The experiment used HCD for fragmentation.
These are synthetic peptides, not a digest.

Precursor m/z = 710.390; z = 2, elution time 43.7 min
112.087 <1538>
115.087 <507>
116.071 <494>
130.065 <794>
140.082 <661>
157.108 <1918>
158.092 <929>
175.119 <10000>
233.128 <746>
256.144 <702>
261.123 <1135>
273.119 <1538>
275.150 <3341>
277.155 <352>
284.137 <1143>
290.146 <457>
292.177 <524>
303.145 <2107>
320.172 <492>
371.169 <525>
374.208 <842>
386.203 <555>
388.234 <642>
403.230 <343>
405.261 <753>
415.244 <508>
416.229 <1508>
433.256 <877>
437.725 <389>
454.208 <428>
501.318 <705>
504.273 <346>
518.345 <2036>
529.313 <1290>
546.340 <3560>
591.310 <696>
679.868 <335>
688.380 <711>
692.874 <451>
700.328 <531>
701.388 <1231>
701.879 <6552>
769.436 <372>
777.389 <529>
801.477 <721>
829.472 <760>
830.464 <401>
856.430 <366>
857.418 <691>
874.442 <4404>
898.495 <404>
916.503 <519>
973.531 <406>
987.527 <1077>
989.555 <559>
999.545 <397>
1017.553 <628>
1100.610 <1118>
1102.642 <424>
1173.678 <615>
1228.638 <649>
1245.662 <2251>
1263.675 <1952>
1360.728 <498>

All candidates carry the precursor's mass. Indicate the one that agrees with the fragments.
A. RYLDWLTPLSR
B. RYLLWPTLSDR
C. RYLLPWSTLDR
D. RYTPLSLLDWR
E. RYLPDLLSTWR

C = RYLLPWSTLDR. b and y ion matches: 7 for A, 14 for B, 19 for C, 6 for D and 8 for E.

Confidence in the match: 0.99
Fragment assignments: 112.087 is imm(R-NH3), 157.108 is y(1)-H2O, 158.092 is y(1)-NH3, 175.119 is y(1), 256.144 is PW-CO internal, 273.119 is y(2)-NH3, 277.155 is YL internal, 284.137 is PW internal, 290.146 is y(2), 292.177 is a(2), 303.145 is b(2)-NH3, 320.172 is b(2), 371.169 is PWS internal, 386.203 is y(3)-NH3, 403.230 is y(3), 405.261 is a(3), 415.244 is b(6) 2+, 416.229 is b(3)-NH3, 433.256 is b(3), 437.725 is y(7) 2+, 504.273 is y(4), 518.345 is a(4), 529.313 is b(4)-NH3, 546.340 is b(4), 591.310 is y(5), 700.328 is PWSTLD internal, 701.388 is precursor-H2O 2+, 701.879 is precursor-NH3 2+, 777.389 is y(6), 801.477 is a(6), 829.472 is b(6), 856.430 is y(7)-H2O, 857.418 is y(7)-NH3, 874.442 is y(7), 898.495 is b(7)-H2O, 916.503 is b(7), 987.527 is y(8), 989.555 is a(8), 999.545 is b(8)-H2O, 1017.553 is b(8), 1100.610 is y(9), 1228.638 is b(10)-NH3, 1245.662 is b(10), 1263.675 is y(10)